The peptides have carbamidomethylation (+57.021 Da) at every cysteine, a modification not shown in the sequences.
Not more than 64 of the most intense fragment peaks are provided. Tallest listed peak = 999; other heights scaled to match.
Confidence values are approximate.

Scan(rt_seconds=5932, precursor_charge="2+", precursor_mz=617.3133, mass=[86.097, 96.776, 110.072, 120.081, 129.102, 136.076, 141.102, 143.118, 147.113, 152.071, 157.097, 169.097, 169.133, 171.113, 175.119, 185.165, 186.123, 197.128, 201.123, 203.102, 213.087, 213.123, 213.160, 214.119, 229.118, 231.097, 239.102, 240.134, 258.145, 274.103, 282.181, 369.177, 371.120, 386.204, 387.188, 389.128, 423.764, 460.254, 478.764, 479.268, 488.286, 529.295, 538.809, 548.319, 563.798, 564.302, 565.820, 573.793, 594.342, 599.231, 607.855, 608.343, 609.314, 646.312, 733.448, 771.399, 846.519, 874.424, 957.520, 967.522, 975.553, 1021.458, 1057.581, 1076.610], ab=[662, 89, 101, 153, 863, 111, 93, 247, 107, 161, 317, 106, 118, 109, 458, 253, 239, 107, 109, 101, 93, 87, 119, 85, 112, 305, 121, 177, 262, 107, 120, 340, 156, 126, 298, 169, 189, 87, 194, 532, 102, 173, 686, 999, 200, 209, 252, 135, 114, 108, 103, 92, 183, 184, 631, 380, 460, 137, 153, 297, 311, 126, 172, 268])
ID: VIM[Oxidation]DLADGEVR (prob. 90%)
PTMs: oxidation on M3
Chemical formula: C51H88N14O19S
Calculated monoisotopic mass: 1232.6071 Da
Error: +4.0 ppm
Matched intensity: 15%
Bonds covered: 5 of 10
Measured neutral mass: 1232.612 Da
Ions assigned: 86.097 L/I immonium | 175.119 y1 | 185.165 a2 | 213.160 b2 | 386.204 y3-NH3 | 460.254 y4 | 646.312 y6 | 874.424 y8 | 1021.458 y9

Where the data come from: Digest: trypsin. Recorded with HCD fragmentation (instrument: Q Exactive).